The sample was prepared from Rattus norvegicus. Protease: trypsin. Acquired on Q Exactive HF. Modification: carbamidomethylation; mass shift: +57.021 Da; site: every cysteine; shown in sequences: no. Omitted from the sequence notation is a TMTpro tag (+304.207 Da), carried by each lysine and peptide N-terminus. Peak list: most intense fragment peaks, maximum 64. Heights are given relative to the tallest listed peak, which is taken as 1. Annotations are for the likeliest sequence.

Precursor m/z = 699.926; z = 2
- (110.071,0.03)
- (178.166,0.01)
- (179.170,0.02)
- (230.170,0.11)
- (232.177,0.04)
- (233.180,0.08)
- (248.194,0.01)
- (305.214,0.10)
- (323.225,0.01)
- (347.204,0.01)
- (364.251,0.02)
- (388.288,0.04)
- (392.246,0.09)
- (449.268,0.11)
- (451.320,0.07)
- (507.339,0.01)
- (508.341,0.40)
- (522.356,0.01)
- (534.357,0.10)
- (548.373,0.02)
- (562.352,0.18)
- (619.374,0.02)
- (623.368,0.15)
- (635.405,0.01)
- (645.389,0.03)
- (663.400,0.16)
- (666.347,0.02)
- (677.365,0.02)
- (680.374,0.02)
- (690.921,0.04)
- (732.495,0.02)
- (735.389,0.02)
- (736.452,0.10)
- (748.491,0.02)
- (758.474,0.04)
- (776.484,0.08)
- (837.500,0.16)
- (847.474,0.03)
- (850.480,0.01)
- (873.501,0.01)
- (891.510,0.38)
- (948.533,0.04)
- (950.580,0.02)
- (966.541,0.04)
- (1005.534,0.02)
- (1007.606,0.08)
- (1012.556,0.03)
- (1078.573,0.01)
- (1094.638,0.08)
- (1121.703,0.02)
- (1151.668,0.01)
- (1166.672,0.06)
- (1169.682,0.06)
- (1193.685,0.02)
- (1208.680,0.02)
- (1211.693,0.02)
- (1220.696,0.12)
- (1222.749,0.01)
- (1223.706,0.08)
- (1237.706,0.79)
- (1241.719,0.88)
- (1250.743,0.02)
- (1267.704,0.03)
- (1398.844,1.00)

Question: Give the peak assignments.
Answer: 451.320 (y1), 508.341 (y2), 623.368 (y3), 736.452 (y4), 837.500 (y5), 950.580 (y6), 1007.606 (y7), 392.246 (b1), 449.268 (b2), 562.352 (b3), 663.400 (b4), 776.484 (b5), 891.510 (b6), 948.533 (b7), 645.389 (b4-H2O), 758.474 (b5-H2O), 873.501 (b6-H2O), 364.251 (a1), 534.357 (a3), 635.405 (a4), 748.491 (a5), 690.921 (precursor-H2O^2+), 1398.844 (precursor), 305.214 (intact tag)

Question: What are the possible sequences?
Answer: SGITLDGK
Assignment confidence: 99%
Runners-up: -

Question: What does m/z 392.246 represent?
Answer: The ion b1 gives the peak at m/z 392.246; it corresponds to the first residue (S), charge 1+.

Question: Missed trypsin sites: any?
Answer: No.

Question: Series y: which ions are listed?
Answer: y1, y2, y3, y4, y5, y6 and y7.

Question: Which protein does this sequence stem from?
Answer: Monofunctional C1-tetrahydrofolate synthase, mitochondrial (Mthfd1l, B2GUZ3), residues 213 to 220.